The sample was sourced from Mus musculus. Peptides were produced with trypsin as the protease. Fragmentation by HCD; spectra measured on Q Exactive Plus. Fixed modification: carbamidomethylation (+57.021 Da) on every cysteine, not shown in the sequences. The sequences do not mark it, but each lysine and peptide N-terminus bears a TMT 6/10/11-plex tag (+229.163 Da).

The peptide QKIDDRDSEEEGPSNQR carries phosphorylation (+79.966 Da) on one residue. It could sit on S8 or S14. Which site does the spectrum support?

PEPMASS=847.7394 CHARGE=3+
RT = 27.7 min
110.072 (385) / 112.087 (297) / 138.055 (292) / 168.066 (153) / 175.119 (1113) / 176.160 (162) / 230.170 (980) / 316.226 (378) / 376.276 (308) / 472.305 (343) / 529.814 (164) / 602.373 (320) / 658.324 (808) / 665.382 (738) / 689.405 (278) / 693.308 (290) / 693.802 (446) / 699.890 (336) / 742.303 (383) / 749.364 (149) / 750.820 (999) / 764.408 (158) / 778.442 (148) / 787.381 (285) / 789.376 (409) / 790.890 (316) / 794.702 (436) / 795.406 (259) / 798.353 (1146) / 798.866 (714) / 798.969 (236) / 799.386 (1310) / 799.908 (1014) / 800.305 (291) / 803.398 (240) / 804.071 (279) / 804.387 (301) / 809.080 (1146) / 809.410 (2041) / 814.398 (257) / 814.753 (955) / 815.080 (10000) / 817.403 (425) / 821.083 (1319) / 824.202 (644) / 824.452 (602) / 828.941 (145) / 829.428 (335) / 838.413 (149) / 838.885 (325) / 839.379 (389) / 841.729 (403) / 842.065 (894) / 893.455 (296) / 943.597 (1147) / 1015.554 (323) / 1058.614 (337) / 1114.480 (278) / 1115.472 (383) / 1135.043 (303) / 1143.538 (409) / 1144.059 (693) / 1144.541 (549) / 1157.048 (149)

The assignment to S8 agrees with y6 at 658.324 and y7 at 787.381, while the assignment to S14 does not. It sits on S8: QKIDDRDS[+79.9663]EEEGPSNQR.

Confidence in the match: 0.99
Matched peaks:
immonium R-NH3	112.087
y1	175.119
tag ion	230.170
b4²⁺	472.305
b5²⁺	529.814
y6	658.324
b7²⁺	665.382
y12-H3PO4²⁺	693.308
b8-H3PO4²⁺	699.890
y12²⁺	742.303
y13-H3PO4²⁺	750.820
b9-H3PO4²⁺	764.408
y7	787.381
b9-H2O²⁺	804.387
precursor-H3PO4³⁺	815.080
b10-H3PO4²⁺	828.941
precursor-H2O³⁺	841.729
precursor-NH3³⁺	842.065
b11-H3PO4²⁺	893.455
b4	943.597
b5	1058.614
y10-H3PO4	1114.480
b16-H3PO4²⁺	1135.043